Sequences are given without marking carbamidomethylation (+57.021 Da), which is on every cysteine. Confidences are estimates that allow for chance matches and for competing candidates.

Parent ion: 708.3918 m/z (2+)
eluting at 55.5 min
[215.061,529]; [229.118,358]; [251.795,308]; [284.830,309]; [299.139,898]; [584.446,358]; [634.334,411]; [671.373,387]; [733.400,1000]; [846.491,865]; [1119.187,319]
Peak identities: y(5) = 634.334 | y(6) = 733.400 | y(7) = 846.491 | b(2) = 229.118
Proposed sequence: VENNLIVDK(lac)ATK
ID confidence: tentative
Not ruled out: none found

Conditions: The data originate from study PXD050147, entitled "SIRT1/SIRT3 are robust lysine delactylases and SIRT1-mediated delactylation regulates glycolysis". Taxonomy: Homo sapiens. The sample: strain: HepG2; material: cells; health: hepatoblastoma; genotype: wild type; extract: lysine lactylation peptide enrichment (pan anti-Kla). Digested with trypsin. Setup: Q Exactive HF, HCD.